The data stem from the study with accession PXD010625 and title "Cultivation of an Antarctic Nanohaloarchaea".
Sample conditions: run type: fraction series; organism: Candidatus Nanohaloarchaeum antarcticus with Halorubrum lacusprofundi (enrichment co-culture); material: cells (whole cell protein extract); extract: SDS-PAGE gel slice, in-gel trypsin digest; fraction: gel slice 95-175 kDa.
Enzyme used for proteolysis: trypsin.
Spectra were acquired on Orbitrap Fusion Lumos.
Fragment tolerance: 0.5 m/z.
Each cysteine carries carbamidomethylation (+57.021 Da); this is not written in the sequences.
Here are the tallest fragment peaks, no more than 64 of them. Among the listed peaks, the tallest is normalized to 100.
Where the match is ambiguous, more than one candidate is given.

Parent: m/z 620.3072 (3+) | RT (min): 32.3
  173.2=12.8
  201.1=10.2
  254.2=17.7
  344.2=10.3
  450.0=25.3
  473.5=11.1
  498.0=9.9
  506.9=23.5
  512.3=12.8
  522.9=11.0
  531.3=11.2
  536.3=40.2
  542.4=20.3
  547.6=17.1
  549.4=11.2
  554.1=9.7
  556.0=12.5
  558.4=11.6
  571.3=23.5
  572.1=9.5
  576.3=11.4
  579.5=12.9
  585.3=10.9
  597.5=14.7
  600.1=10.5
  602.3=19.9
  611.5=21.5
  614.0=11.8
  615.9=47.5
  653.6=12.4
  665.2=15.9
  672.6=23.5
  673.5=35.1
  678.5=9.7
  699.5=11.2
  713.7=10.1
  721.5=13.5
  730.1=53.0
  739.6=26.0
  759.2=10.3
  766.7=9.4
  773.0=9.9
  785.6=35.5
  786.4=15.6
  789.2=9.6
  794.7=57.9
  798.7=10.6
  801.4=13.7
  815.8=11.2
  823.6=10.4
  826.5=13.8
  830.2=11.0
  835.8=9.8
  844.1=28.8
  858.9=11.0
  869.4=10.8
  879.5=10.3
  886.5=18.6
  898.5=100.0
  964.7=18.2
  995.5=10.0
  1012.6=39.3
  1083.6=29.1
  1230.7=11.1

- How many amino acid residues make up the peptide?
  16 amino acid residues.

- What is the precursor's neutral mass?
  1857.900 Da, the result of (m/z minus 1.00728) times 3.

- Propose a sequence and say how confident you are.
  ATVEDLFANPQHPYTR, probability 0.99

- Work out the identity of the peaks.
  173.2 is b2, 254.2 is b3-H2O, 450.0 is y7++, 506.9 is y8++, 536.3 is y4, 542.4 is y9++, 615.9 is y10++, 653.6 is b12-H2O++, 672.6 is y11++, 673.5 is y5, 730.1 is y12++, 785.6 is y13-H2O++, 794.7 is y13++, 801.4 is y6, 844.1 is y14++, 898.5 is y7, 995.5 is y8-NH3, 1012.6 is y8, 1083.6 is y9, 1230.7 is y10

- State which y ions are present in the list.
  y4, y5, y6, y7, y8, y9, y10, y11, y12, y13 and y14.

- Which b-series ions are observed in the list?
  b2.